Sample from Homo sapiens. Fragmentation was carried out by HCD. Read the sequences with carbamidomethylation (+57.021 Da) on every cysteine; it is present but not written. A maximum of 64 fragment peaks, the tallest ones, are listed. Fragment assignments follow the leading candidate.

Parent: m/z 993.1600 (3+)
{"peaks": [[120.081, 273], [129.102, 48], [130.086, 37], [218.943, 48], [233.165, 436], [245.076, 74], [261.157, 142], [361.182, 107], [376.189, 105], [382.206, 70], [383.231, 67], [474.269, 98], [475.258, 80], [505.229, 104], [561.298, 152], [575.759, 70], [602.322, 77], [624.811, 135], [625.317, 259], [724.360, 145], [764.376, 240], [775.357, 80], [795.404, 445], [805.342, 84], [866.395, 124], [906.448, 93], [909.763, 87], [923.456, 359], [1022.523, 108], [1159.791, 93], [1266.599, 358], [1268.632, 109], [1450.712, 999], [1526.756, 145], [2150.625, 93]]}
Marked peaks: {"120.08": "Imm-F", "129.10": "y1-H2O", "130.09": "y1-NH3", "261.16": "y2", "376.19": "int(FLD)", "474.27": "y4", "505.23": "int(FLDE)", "561.30": "y5", "724.36": "y6", "795.40": "y7", "906.45": "y8-NH3", "923.46": "y8", "1022.52": "y9", "1266.60": "y11", "1526.76": "y13"}
Leading candidate: (+42.01)-ANYNLLRYICKFLDEVQAYSNVNK
Assignment confidence: 90%
Modifications: acetylation on the N-terminus | Elemental formula: C134H205N35O40S | Monoisotopic mass: 2976.4804 Da | Mass error: -7.5 ppm | Explained intensity: 44% | Bonds covered: 9 of 23 | From protein: Rho GTPase-activating protein 22 (ARHGAP22, Q7Z5H3) | Location: 279-302 | Taxon: Homo sapiens | Observed mass: 2976.458 Da